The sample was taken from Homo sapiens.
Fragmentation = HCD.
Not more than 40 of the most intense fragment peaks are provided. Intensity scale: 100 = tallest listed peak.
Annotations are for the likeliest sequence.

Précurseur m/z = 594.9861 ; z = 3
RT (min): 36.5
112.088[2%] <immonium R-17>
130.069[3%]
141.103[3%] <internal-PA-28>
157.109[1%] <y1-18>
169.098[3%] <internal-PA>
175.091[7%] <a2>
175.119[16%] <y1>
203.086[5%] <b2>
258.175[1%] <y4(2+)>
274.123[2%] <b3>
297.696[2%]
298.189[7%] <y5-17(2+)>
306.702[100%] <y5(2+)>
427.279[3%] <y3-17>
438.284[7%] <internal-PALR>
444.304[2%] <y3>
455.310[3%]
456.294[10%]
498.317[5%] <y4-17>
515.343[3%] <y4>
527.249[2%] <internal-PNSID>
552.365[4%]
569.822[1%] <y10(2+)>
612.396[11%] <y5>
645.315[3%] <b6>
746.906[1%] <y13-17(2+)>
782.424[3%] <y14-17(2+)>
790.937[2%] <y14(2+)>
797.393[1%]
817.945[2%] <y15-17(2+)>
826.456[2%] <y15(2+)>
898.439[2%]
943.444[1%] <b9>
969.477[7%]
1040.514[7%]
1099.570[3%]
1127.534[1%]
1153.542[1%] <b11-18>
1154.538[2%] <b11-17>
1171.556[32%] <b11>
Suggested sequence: MAATNRPNSIDPALRR
Reliability: high
Mods: none
Formula: C73H127N27O23S
Precursor mass error: +2.6 ppm
Cleavages seen: 9 of 15